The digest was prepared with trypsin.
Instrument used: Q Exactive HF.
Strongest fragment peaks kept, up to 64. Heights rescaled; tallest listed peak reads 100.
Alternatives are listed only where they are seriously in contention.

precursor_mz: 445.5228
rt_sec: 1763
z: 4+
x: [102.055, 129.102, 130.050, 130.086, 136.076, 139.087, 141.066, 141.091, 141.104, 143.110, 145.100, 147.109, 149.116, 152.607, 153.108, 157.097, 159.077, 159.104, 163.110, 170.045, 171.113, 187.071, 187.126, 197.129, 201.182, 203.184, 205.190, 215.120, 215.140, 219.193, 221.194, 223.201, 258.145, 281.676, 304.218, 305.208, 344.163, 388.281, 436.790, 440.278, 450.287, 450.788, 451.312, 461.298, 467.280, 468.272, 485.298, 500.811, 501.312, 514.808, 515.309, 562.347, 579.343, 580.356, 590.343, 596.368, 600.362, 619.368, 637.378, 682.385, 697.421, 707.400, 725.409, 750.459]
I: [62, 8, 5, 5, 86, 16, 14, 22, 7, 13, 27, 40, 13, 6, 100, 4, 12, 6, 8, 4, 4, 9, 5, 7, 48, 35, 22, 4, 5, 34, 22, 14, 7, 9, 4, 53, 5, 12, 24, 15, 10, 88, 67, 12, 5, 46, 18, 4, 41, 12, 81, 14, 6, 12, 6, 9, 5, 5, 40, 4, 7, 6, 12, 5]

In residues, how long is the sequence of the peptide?
7 amino acid residues.

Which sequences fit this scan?
[+304.2054]-YK[+304.2054]ELGEK[+304.2054]
Assignment confidence: confident

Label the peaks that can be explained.
450.788 = b2^2+; 136.076 = immonium Y; 515.309 = b3^2+; 451.312 = y1; 102.055 = immonium E; 305.208 = whole tag; 468.272 = b1; 637.378 = y3; 440.278 = a1; 562.347 = y2-H2O; 580.356 = y2; 281.676 = y2-H2O^2+; 619.368 = y3-H2O; 600.362 = b5^2+; 750.459 = y4

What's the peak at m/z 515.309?
The peak at m/z 515.309 belongs to b3^2+, i.e. the first 3 residues (YKE), charge 2+.

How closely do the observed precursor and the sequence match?
Referenced to the computed m/z of 445.5249, the error is -4.8 ppm.

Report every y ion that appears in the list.
y1, y2, y3 and y4.